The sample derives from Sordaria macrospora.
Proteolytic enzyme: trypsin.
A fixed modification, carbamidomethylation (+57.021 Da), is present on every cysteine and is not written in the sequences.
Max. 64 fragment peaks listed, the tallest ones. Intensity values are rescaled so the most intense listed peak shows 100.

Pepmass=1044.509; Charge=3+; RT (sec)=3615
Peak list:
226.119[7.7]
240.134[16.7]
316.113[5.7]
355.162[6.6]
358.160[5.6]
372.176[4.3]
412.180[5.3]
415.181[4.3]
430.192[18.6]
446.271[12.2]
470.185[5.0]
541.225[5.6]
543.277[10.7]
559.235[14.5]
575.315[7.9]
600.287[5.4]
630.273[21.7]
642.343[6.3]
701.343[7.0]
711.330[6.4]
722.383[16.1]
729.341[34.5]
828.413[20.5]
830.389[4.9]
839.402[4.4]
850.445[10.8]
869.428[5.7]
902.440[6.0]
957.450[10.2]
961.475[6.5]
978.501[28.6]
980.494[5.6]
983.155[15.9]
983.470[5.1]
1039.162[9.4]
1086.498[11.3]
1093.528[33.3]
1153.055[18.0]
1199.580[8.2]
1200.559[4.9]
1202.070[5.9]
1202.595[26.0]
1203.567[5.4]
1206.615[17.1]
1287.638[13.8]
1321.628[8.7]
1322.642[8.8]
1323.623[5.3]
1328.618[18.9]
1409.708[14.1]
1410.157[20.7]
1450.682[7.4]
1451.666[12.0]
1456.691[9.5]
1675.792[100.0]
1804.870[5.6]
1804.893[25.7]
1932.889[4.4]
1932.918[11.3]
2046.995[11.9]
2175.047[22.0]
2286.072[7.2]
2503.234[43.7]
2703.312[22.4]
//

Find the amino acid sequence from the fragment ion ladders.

Charge 3+ and m/z 1044.509 put the neutral mass of the precursor at 3130.505 Da.

The y ions, taken from the C-terminus, build up from water plus a proton (19.018):
y 446.271: +427.253 = a gap of unknown composition
y 575.315: +129.044 = E
y 722.383: +147.068 = F
y 850.445: +128.062 = Q
y 978.501: +128.056 = Q
y 1093.528: +115.027 = D
y 1206.615: +113.087 = L/I
y 1321.628: +115.013 = D
y 1450.682: +129.054 = E
y 1675.792: +225.110 = tentatively P + Q, order unknown
y 1932.918: +257.126 = tentatively A + W, or E + K, order unknown
y 2175.047: +242.129 = tentatively E + L/I, or K + N, order unknown
Delta mass, final y ion to intact peptide (MH+): 956.47 = a gap of unknown composition

Beginning at a proton (1.007), read the b ions from the N-terminus:
b 430.192: +429.185 = a gap of unknown composition
b 559.235: +129.043 = E
b 630.273: +71.038 = A
b 729.341: +99.068 = V
b 828.413: +99.072 = V
b 957.450: +129.037 = E
b 1086.498: +129.048 = E
b 1199.580: +113.082 = L/I
b 1328.618: +129.038 = E

Given the precursor mass, the b ion at 1328.618 and the y ion at 1675.792 break bonds that are 128.11 apart: K

These steps get as far as (429.185 Da)EAVVEELEK(225.110 Da)EDLDQQFE(427.253 Da), leaving the gaps open. Leu and Ile weigh the same, so both are written L.

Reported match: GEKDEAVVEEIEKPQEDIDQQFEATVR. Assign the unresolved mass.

GEKD accounts for the 429.185 gap (calc. 429.186).
PQ accounts for the 225.110 gap (calc. 225.111).
ATVR accounts for the 427.253 gap (calc. 427.254).
Peptide mass: 3130.494 Da (calculated).

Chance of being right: 99%
Peak labels:
mz,ion
1675.79,y14
729.34,b7
1093.53,y9
978.50,y8
2175.05,y18
630.27,b6
828.41,b8
1328.62,b12
430.19,b4
1206.62,y10
722.38,y6
559.24,b5
446.27,y4
1086.50,b10
1932.92,y16
850.45,y7
957.45,b9
1322.64,y11 isotope
1321.63,y11
1199.58,b11
575.32,y5
226.12,internal-PQ
1450.68,y12
2286.07,y19-H2O
701.34,a7
355.16,internal-PQE
961.48,y8-NH3
711.33,b7-H2O
902.44,y15^2+
316.11,internal-DEA
541.23,b5-H2O
358.16,internal-VEE
600.29,b11^2+
412.18,b4-H2O
470.19,internal-PQED
372.18,internal-EEI
415.18,internal-DEAV